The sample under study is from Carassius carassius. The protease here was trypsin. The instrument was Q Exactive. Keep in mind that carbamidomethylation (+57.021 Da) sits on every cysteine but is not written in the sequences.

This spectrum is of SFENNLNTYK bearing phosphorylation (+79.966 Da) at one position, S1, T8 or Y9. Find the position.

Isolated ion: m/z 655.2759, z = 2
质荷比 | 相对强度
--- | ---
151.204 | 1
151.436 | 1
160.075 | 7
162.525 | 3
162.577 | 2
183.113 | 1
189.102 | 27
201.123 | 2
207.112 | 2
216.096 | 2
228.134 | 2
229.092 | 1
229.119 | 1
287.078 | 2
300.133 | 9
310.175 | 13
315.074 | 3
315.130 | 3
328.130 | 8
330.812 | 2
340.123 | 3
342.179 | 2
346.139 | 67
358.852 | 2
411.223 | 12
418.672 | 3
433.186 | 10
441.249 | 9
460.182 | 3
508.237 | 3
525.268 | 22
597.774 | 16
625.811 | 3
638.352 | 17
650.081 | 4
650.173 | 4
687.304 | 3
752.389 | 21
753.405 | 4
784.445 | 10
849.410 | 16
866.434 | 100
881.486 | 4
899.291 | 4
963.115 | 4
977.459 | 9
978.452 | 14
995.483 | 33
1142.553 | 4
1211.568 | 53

The modification is located at S1, i.e. S[Phospho]FENNLNTYK. Judged by y4 at 525.268, y7 at 866.434 and y8 at 995.483, the fit is to S1 and not to T8. Judged by y4 at 525.268, y7 at 866.434 and y8 at 995.483, the fit is to S1 and not to Y9.

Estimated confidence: 0.99
Assignments: 216.096 = internal NT | 228.134 = internal NL | 229.092 = internal NN | 287.078 = a2 | 310.175 = y2 | 315.074 = b2 | 342.179 = internal NNL | 346.139 = b3-H3PO4 | 411.223 = y3 | 460.182 = b4-H3PO4 | 508.237 = y4-NH3 | 525.268 = y4 | 638.352 = y5 | 687.304 = b6-H3PO4 | 752.389 = y6 | 849.410 = y7-NH3 | 866.434 = y7 | 977.459 = y8-H2O | 978.452 = y8-NH3 | 995.483 = y8 | 1142.553 = y9